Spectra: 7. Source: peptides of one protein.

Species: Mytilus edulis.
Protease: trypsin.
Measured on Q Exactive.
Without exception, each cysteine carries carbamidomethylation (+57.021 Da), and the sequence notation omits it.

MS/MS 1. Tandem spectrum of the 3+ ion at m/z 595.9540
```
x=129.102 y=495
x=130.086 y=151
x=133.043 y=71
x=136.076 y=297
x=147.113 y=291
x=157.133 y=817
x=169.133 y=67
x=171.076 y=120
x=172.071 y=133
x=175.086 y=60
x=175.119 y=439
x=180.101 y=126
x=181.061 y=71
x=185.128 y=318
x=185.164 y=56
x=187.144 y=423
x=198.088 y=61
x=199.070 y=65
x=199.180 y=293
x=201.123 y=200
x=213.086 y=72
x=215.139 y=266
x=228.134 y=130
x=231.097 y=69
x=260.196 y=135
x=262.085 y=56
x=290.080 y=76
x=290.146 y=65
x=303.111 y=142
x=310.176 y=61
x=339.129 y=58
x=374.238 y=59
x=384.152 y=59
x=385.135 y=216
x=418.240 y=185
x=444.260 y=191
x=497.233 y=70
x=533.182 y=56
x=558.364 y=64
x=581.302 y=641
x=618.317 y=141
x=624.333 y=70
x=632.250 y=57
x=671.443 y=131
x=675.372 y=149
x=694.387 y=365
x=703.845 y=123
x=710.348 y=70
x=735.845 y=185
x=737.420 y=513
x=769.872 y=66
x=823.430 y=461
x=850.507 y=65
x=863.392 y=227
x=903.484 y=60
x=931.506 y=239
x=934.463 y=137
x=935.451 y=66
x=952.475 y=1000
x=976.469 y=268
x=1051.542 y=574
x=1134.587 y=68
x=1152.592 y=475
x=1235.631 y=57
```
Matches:
1. AIMGNM[Oxidation]TVEEIYKDR, probability 0.90
2. AIM[Oxidation]GNMTVEEIYKDR, probability 0.05
The fragments leave the site open.
Fragment assignments, assuming the first: 136.076 = imm Y | 157.133 = a2 | 172.071 = GN internal | 175.119 = y1 | 185.128 = b2 | 201.123 = TV internal | 262.085 = NM[Oxidation] internal | 290.146 = y2 | 303.111 = MGN internal | 418.240 = y3 | 581.302 = y4 | 694.387 = y5 | 703.845 = y12-CH4SO^2 | 735.845 = y12^2 | 823.430 = y6 | 934.463 = y7-H2O | 935.451 = y7-NH3 | 952.475 = y7 | 1051.542 = y8 | 1134.587 = y9-H2O | 1152.592 = y9 | 1235.631 = y10-CH4SO

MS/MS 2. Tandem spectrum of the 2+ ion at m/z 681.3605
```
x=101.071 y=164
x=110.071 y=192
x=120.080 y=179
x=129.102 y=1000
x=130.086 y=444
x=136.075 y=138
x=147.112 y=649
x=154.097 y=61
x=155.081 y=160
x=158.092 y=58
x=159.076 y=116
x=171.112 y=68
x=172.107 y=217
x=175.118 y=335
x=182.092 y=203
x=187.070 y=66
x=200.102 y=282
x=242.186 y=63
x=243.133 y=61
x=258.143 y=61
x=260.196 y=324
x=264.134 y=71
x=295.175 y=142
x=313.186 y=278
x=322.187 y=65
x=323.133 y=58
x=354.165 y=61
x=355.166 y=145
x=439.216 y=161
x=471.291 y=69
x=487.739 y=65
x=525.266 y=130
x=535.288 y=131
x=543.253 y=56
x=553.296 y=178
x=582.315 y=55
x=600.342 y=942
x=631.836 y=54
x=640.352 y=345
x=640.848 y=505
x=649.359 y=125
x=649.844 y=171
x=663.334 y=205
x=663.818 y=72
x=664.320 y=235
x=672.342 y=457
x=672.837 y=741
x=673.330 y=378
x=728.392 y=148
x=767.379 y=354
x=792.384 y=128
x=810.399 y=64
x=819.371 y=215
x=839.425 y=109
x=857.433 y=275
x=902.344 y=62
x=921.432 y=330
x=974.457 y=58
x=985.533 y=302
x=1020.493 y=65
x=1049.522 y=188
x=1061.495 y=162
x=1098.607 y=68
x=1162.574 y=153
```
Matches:
1. QAIKEEQM[Oxidation]QIK, probability 0.99
Fragment assignments: 101.071 = a1 | 129.102 = y1-H2O | 130.086 = y1-NH3 | 147.112 = y1 | 172.107 = a2 | 182.092 = b2-H2O | 200.102 = b2 | 242.186 = y2-H2O | 260.196 = y2 | 295.175 = b3-H2O | 313.186 = b3 | 471.291 = y4-CH4SO | 525.266 = y8^2 | 535.288 = y4 | 543.253 = b9-NH3^2 | 553.296 = b5-NH3 | 649.359 = p-CH4SO^2 | 672.837 = p-NH3^2 | 728.392 = y6-CH4SO | 792.384 = y6 | 810.399 = b7-NH3 | 857.433 = y7-CH4SO | 921.432 = y7 | 974.457 = b8 | 985.533 = y8-CH4SO | 1049.522 = y8 | 1098.607 = y9-CH4SO

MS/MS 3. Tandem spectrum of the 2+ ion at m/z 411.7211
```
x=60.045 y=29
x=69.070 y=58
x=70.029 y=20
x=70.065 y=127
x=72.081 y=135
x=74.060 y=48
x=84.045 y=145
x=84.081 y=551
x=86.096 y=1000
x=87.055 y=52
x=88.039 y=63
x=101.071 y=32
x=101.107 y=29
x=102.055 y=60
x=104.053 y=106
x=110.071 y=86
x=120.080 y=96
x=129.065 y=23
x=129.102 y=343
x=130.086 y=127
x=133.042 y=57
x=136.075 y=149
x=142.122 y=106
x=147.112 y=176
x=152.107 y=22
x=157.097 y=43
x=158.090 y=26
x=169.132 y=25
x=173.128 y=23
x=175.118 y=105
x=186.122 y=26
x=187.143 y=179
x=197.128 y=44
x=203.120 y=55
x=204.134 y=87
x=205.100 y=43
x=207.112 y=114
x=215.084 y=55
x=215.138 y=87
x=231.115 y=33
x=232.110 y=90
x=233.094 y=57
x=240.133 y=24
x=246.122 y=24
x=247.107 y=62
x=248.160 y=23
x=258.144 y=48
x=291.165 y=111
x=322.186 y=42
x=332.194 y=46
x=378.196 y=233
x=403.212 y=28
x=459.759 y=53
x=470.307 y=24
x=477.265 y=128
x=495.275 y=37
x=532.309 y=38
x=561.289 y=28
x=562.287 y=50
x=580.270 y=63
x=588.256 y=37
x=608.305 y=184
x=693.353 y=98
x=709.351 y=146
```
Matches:
1. ITMVSSGK, probability 0.99
Fragment assignments: 60.045 = imm S | 72.081 = imm V | 74.060 = imm T | 84.081 = imm K-NH3 | 86.096 = imm L/I | 101.107 = imm K | 104.053 = imm M | 129.102 = y1-H2O | 130.086 = y1-NH3 | 147.112 = y1 | 186.122 = y2-H2O | 187.143 = a2 | 197.128 = b2-H2O | 203.120 = MV-CO internal | 204.134 = y2 | 205.100 = TM-CO internal | 215.084 = TM-H2O internal | 215.138 = b2 | 231.115 = MV internal | 233.094 = TM internal | 291.165 = y3 | 378.196 = y4 | 403.212 = p-NH3^2 | 477.265 = y5 | 608.305 = y6 | 709.351 = y7

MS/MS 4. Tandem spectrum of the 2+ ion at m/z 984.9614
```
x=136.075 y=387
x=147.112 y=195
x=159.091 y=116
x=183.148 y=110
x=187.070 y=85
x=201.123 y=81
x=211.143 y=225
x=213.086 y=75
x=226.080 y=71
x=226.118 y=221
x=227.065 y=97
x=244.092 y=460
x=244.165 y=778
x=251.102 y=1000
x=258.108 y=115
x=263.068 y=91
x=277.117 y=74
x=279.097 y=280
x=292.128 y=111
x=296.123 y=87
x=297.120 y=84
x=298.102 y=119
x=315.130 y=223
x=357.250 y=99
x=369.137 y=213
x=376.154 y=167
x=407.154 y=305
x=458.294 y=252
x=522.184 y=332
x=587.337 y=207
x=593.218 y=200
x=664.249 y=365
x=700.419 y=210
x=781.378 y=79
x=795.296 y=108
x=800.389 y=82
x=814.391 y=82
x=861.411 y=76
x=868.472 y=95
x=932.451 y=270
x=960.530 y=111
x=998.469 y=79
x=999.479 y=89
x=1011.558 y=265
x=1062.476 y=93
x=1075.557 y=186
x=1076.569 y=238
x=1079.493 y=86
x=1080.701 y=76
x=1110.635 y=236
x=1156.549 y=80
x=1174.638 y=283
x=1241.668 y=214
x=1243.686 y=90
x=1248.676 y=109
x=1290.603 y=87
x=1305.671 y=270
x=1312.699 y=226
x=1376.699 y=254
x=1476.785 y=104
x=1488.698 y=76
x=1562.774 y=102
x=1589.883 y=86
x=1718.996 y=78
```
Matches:
1. DYQDAAMVDM[Oxidation]ILETLPK, probability 0.90
Fragment assignments: 136.075 = imm Y | 147.112 = y1 | 183.148 = LP-CO internal | 187.070 = DA internal | 211.143 = LP internal | 244.092 = QD internal | 244.165 = y2 | 251.102 = a2 | 258.108 = DAA internal | 263.068 = DM[Oxidation] internal | 279.097 = b2 | 292.128 = YQ internal | 315.130 = QDA internal | 357.250 = y3 | 376.154 = DM[Oxidation]I internal | 407.154 = b3 | 458.294 = y4 | 522.184 = b4 | 587.337 = y5 | 593.218 = b5 | 664.249 = b6 | 700.419 = y6 | 795.296 = b7 | 960.530 = y8 | 1075.557 = y9 | 1076.569 = y9 isotope | 1110.635 = y10-CH4SO | 1174.638 = y10 | 1241.668 = y11-CH4SO | 1305.671 = y11 | 1376.699 = y12 | 1562.774 = y14

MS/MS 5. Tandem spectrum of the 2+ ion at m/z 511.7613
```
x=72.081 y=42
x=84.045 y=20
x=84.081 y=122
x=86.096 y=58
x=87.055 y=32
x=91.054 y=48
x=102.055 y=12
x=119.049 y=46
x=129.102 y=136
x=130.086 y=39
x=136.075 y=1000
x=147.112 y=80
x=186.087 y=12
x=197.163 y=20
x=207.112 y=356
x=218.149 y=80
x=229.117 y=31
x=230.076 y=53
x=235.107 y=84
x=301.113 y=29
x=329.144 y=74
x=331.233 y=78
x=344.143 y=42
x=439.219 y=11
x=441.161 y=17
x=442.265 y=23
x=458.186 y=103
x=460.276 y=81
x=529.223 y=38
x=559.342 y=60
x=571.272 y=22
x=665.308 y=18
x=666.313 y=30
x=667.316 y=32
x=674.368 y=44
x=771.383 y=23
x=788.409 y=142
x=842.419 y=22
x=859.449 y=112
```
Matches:
1. YANDVEIAK, probability 0.99
Fragment assignments: 72.081 = imm V | 84.045 = imm E-H2O | 84.081 = imm K-NH3 | 86.096 = imm L/I | 87.055 = imm N | 102.055 = imm E | 129.102 = y1-H2O | 130.086 = y1-NH3 | 136.075 = imm Y | 147.112 = y1 | 186.087 = AN internal | 207.112 = a2 | 218.149 = y2 | 229.117 = VE internal | 230.076 = ND internal | 235.107 = b2 | 301.113 = AND internal | 329.144 = NDV internal | 331.233 = y3 | 344.143 = DVE internal | 442.265 = y4-H2O | 458.186 = NDVE internal | 460.276 = y4 | 559.342 = y5 | 674.368 = y6 | 771.383 = y7-NH3 | 788.409 = y7 | 842.419 = y8-NH3 | 859.449 = y8

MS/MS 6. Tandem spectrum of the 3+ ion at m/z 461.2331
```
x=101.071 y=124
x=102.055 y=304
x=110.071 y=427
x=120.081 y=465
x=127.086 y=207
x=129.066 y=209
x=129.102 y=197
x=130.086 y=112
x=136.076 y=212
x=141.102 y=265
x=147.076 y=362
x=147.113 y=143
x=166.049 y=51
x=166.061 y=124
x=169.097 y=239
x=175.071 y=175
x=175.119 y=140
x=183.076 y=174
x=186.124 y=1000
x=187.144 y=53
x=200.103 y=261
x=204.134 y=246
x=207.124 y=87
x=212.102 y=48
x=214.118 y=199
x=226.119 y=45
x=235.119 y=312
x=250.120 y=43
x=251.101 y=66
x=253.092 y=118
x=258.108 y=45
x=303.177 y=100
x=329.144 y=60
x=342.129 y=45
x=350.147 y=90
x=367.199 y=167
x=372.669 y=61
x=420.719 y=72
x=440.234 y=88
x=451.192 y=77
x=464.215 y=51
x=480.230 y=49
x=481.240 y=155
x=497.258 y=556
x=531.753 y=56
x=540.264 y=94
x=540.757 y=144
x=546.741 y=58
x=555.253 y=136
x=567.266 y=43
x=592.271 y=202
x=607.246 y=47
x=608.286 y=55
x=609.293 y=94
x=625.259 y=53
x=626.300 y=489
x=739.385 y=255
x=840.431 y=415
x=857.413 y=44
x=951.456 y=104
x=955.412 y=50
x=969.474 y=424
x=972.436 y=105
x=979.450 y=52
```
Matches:
1. NVAQETLEGHQR, probability 0.99
Fragment assignments: 101.071 = imm Q | 102.055 = imm E | 110.071 = imm H | 175.119 = y1 | 186.124 = a2 | 200.103 = AQ internal | 214.118 = b2 | 258.108 = QE internal | 303.177 = y2 | 329.144 = AQE internal | 420.719 = y7^2 | 440.234 = y3 | 480.230 = y4-NH3 | 497.258 = y4 | 540.264 = b10^2 | 540.757 = y9-NH3^2 | 608.286 = y5-H2O | 626.300 = y5 | 739.385 = y6 | 840.431 = y7 | 951.456 = y8-H2O | 969.474 = y8
Likely also present: SSPHDTFQNYGK, charge 3, m/z 460.88; its peaks: 147.113 = y1 | 175.071 = b2 | 204.134 = y2 | 367.199 = y3 | 481.240 = y4 | 625.259 = b6 | 857.413 = y7 | 972.436 = y8

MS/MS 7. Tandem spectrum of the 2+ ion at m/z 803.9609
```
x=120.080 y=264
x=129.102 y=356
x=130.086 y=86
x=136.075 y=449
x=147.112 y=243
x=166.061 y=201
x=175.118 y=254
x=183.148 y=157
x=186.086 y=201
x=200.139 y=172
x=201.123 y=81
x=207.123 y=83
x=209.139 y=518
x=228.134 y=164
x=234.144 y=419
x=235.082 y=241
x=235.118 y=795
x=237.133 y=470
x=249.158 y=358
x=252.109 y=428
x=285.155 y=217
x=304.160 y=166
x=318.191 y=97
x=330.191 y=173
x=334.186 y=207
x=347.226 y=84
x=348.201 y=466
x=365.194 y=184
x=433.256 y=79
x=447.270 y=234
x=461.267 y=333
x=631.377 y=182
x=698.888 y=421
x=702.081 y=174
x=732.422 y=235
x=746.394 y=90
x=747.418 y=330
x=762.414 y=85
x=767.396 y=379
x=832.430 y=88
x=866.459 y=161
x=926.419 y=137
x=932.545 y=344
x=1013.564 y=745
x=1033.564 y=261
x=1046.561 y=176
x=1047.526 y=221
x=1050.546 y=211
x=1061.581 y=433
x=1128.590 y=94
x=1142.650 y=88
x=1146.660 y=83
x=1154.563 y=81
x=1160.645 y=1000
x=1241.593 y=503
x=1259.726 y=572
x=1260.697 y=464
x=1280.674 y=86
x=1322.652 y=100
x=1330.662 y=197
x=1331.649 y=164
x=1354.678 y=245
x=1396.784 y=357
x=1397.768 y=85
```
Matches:
1. IPHVVESLTGINISK, probability 0.99
Fragment assignments: 129.102 = y1-H2O | 130.086 = y1-NH3 | 147.112 = y1 | 183.148 = a2 | 200.139 = IN-CO internal | 201.123 = SL internal | 207.123 = PH-CO internal | 209.139 = HV-CO internal | 228.134 = IN internal | 234.144 = y2 | 235.118 = PH internal | 237.133 = HV internal | 285.155 = GIN internal | 330.191 = b3-H2O | 334.186 = PHV internal | 347.226 = y3 | 348.201 = b3 | 433.256 = PHVV internal | 447.270 = b4 | 461.267 = y4 | 631.377 = y6 | 698.888 = y13^2 | 732.422 = y7 | 747.418 = y14^2 | 762.414 = b7 | 932.545 = y9 | 1033.564 = b10 | 1061.581 = y10 | 1142.650 = y11-H2O | 1146.660 = b11 | 1160.645 = y11 | 1259.726 = y12 | 1260.697 = b12 | 1396.784 = y13

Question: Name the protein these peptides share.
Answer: FLOT (MEDL_56872, A0A8S3UFP1).

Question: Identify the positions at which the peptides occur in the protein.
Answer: NVAQETLEGHQR (93-104), AIMGNMTVEEIYKDR (105-119), YANDVEIAK (230-238), QAIKEEQMQIK (274-284), DYQDAAMVDMILETLPK (374-390), ITMVSSGK (405-412), IPHVVESLTGINISK (431-445).

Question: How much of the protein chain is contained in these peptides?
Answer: They account for 87 of the protein's 453 residues (19%).